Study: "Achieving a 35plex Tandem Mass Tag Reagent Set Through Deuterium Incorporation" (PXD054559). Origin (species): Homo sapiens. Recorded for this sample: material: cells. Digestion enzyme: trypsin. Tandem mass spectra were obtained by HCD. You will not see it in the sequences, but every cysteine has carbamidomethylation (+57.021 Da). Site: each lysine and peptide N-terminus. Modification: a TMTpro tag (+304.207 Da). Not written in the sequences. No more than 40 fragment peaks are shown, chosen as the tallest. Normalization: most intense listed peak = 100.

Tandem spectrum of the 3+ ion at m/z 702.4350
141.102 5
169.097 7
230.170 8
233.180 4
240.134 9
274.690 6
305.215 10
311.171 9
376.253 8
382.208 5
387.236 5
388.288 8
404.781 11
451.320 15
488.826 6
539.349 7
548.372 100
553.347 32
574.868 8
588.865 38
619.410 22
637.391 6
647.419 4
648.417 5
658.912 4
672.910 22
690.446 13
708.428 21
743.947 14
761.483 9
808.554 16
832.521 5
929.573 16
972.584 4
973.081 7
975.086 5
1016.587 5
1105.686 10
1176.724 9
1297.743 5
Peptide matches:
1) AKPAEAPAAAAPK, probability 99%
Chemical formula: C77[13C]21H164N18[15N]6O25; Theoretical neutral mass: 2104.2826 Da; Intensity explained: 85%; Backbone bonds with an ion: 11 of 12; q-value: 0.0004; Observed mass: 2104.283 Da
Fragment matches:
141.102 5 internal-PA-CO
169.097 7 internal-PA
230.170 8 ?
233.180 4 ?
240.134 9 internal-APA
274.690 6 y2++
305.215 10 whole tag
311.171 9 internal-APAA
376.253 8 b1
382.208 5 internal-PAAAA
387.236 5 ?
388.288 8 ?
404.781 11 b2++
451.320 15 y1
488.826 6 b4++
539.349 7 ?
548.372 100 y2
553.347 32 b5++
574.868 8 ?
588.865 38 b6++
619.410 22 y3
637.391 6 b7++
647.419 4 ?
648.417 5 ?
658.912 4 ?
672.910 22 b8++
690.446 13 y4
708.428 21 b9++
743.947 14 b10++
761.483 9 y5
808.554 16 b2
832.521 5 y6
929.573 16 y7
972.584 4 ?
973.081 7 ?
975.086 5 ?
1016.587 5 ?
1105.686 10 b5
1176.724 9 b6
1297.743 5 y11